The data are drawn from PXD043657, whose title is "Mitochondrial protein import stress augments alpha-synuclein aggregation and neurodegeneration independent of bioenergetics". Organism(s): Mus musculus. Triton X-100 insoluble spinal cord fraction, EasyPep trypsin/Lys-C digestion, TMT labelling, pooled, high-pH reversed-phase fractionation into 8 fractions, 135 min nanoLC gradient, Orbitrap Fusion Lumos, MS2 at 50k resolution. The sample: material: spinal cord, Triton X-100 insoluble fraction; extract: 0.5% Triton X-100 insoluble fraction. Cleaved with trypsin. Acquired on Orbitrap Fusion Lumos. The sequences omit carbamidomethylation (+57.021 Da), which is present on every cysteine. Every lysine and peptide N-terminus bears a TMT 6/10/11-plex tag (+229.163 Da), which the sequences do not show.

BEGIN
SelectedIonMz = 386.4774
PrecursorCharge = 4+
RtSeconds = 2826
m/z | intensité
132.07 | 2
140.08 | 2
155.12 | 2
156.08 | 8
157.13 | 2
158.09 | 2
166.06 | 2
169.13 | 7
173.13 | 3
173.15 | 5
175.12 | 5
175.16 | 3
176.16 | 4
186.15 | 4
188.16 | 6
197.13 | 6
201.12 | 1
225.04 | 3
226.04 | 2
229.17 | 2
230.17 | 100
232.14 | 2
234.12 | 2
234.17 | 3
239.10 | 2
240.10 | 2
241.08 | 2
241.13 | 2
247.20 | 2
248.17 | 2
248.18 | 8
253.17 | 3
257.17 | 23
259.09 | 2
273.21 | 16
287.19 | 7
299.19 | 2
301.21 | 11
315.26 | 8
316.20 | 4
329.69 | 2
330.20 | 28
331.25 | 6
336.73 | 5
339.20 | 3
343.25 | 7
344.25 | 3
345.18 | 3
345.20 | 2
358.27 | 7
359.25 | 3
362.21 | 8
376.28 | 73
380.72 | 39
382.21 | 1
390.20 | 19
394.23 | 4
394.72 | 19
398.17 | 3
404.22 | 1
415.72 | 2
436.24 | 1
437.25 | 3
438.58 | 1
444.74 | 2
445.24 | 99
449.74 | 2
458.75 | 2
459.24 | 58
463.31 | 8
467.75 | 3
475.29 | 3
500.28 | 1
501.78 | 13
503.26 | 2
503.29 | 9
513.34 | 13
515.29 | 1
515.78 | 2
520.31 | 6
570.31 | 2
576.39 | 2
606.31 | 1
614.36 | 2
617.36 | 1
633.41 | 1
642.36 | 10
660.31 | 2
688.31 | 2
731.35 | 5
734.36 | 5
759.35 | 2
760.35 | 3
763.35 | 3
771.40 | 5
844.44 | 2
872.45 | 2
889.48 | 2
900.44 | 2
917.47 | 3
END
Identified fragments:
- 376.28: y1+ +K
- 513.34: y2+ +H
- 257.17: y2++
- 390.20: b1+ +C
- 503.29: b2+ +L
- 330.20: b3++ +R
- 394.72: b4++ +E
- 917.47: b5+ +E
- 459.24: b5++
- 515.78: b6++ +I
- 358.27: y1-H2O+
- 359.25: y1-NH3+
- 642.36: b3-NH3+
- 771.40: b4-NH3+
- 900.44: b5-NH3+
- 362.21: a1+
- 475.29: a2+
- 889.48: a5+
- 230.17: tag ion
Matches:
1) CLREEIHK 99%
Molecular formula: C61[13C]8H117N17[15N]2O18S
Monoisotopic mass: 1541.8754 Da
Mass error: +3.3 ppm
Share of listed intensity explained: 49%
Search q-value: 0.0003